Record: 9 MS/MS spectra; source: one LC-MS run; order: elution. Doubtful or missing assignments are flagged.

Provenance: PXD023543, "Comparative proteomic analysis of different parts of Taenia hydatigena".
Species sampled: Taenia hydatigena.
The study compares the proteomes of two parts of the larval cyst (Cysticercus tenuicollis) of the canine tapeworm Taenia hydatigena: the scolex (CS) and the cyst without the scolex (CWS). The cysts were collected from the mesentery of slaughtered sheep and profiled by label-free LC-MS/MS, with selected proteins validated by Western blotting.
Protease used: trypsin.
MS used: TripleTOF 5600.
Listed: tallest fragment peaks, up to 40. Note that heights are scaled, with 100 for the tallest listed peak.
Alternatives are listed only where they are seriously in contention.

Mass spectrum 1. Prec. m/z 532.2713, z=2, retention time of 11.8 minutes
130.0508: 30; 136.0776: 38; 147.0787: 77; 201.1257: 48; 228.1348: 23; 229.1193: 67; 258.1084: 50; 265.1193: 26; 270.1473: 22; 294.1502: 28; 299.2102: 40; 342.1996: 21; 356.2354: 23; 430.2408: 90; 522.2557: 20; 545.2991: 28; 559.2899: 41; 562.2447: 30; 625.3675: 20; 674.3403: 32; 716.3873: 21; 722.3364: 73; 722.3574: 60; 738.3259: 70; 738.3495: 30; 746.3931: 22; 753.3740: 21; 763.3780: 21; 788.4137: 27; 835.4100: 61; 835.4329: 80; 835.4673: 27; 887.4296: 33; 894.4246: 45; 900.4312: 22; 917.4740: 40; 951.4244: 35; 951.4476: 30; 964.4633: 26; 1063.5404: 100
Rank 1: VEIYEPASR, high
Calculated mass: 1062.5346 Da | Precursor error: -6.1 ppm
Peak assignments:
430.2408  y4
559.2899  y5
722.3364  y6
835.4329  y7
964.4633  y8
229.1193  b2
342.1996  b3
201.1257  a2
1063.5404  precursor
136.0776  imm Y

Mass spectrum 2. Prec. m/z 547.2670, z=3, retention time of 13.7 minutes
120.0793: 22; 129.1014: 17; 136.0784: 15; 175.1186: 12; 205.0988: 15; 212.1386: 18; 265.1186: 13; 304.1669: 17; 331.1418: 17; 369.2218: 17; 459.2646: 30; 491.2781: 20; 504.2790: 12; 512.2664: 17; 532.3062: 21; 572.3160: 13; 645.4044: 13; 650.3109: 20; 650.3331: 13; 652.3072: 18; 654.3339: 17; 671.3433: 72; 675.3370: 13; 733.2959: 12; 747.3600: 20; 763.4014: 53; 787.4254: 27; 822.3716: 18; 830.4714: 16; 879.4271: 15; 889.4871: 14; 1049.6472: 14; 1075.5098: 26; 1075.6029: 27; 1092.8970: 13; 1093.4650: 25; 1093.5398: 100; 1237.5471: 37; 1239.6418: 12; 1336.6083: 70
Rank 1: FGVVDNEAHPDIGNR, high
Calculated mass: 1638.7750 Da | Precursor error: +2.5 ppm
Peak assignments:
175.1186  y1
459.2646  y4
671.3433  y6
879.4271  y8
1237.5471  y11
1336.6083  y12
205.0988  b2
304.1669  b3
120.0793  imm F

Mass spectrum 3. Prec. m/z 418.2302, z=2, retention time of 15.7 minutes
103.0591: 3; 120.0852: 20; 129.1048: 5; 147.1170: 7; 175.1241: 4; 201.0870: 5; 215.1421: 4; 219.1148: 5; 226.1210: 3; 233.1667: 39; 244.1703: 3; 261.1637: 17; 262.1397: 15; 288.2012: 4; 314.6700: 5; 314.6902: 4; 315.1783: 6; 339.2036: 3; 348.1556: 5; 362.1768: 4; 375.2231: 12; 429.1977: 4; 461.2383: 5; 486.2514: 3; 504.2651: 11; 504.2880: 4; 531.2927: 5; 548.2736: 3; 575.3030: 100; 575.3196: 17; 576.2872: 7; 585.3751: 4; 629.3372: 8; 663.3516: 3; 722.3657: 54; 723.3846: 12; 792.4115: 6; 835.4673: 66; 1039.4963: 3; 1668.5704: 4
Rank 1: LFAELDK, high
Calculated mass: 834.4487 Da | Precursor error: -3.4 ppm
Peak assignments:
262.1397  y2
375.2231  y3
504.2651  y4
575.3030  y5
722.3657  y6
461.2383  b4
486.2514  y4-H2O
233.1667  a2
201.0870  int. AE
348.1556  int. FAE
429.1977  int. AELD

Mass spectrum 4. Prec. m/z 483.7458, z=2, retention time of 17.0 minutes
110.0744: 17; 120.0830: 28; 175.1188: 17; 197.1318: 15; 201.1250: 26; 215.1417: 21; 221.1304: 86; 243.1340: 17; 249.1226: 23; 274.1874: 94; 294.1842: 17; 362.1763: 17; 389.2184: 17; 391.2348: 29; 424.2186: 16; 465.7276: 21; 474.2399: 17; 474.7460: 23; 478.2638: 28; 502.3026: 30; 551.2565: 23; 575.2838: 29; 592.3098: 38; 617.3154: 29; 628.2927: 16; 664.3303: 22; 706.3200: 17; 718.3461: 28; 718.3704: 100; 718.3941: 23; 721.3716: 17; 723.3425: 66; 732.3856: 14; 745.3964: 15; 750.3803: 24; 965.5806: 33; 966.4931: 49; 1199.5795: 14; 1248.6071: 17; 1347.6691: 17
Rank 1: TFTDLDVR, very high
Calculated mass: 965.4818 Da | Precursor error: -4.9 ppm
Peak assignments:
175.1188  y1
274.1874  y2
389.2184  y3
502.3026  y4
617.3154  y5
718.3704  y6
249.1226  b2
424.2186  y7-H2O²⁺
221.1304  a2
474.7460  precursor-H2O²⁺
966.4931  precursor
120.0830  imm F

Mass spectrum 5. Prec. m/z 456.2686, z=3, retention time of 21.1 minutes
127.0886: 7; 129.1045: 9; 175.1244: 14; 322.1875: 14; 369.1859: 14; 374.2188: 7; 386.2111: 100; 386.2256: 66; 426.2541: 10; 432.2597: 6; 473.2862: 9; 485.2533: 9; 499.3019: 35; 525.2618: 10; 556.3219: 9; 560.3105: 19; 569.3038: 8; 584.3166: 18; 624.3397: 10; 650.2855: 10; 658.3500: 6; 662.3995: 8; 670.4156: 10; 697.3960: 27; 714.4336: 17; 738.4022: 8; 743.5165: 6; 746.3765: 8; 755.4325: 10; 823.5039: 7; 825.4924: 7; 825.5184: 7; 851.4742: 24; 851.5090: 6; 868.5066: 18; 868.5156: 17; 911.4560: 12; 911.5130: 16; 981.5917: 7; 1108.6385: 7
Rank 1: no confident match

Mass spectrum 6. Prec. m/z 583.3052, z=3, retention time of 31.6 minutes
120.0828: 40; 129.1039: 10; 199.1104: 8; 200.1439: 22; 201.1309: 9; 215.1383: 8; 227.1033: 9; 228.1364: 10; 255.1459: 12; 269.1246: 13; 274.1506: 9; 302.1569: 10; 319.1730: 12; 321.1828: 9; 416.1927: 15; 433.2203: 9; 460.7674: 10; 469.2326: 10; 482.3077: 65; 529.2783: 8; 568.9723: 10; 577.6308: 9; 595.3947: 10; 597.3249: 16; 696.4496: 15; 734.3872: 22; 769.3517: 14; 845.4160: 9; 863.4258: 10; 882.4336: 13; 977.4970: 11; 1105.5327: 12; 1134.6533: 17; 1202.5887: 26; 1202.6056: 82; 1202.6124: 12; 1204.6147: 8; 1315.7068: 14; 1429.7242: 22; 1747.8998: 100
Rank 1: no peptide assigned

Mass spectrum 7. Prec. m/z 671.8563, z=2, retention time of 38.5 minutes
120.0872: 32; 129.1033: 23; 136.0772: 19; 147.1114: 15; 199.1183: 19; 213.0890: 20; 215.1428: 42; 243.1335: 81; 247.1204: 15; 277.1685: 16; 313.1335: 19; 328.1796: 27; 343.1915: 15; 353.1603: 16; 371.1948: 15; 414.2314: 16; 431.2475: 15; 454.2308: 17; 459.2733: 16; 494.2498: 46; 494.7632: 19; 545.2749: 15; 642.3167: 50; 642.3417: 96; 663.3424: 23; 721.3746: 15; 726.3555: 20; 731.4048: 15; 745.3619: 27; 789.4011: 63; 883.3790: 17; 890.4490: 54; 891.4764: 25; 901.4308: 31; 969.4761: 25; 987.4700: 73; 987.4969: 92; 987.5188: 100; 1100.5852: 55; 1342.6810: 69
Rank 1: LELPTFPSWPR, high
Calculated mass: 1341.7081 Da | Precursor error: -7.5 ppm
Peak assignments:
545.2749  y4
642.3417  y5
789.4011  y6
890.4490  y7
987.4969  y8
494.2498  y8²⁺
1100.5852  y9
243.1335  b2
969.4761  y8-H2O
215.1428  a2
663.3424  precursor-NH3²⁺

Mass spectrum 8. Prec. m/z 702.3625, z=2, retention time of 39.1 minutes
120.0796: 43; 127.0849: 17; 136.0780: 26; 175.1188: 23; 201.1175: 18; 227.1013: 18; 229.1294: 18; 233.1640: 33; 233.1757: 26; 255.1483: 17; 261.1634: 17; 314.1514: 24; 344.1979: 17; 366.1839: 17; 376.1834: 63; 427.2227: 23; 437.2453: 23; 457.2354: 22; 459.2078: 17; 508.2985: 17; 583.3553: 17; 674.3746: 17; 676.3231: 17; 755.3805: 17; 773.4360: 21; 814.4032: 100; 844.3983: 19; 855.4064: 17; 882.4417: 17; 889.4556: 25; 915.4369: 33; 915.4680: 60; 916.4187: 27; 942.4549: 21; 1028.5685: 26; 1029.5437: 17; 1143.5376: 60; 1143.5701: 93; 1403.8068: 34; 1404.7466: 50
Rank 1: LFDLTFTEYVR, high
Calculated mass: 1402.7133 Da | Precursor error: -2.0 ppm
Peak assignments:
175.1188  y1
437.2453  y3
814.4032  y6
915.4680  y7
1143.5701  y9
261.1634  b2
376.1834  b3
233.1640  a2
120.0796  imm F
136.0780  imm Y

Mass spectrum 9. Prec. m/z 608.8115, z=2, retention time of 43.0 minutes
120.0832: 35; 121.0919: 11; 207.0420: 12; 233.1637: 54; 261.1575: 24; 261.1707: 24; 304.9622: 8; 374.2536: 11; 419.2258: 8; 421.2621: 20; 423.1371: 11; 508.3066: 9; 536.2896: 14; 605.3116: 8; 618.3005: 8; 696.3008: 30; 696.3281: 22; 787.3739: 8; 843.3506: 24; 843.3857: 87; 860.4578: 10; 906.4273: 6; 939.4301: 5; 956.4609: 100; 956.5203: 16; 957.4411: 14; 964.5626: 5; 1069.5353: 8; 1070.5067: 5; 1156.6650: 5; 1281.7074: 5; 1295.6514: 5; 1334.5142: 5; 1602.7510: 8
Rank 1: FLLFC[Carbamidomethyl]DFVR, very high
Calculated mass: 1215.6111 Da | Precursor error: -2.1 ppm
Peak assignments:
421.2621  y3
536.2896  y4
696.3008  y5
843.3857  y6
956.4609  y7
1069.5353  y8
261.1575  b2
939.4301  y7-NH3
233.1637  a2
120.0832  imm F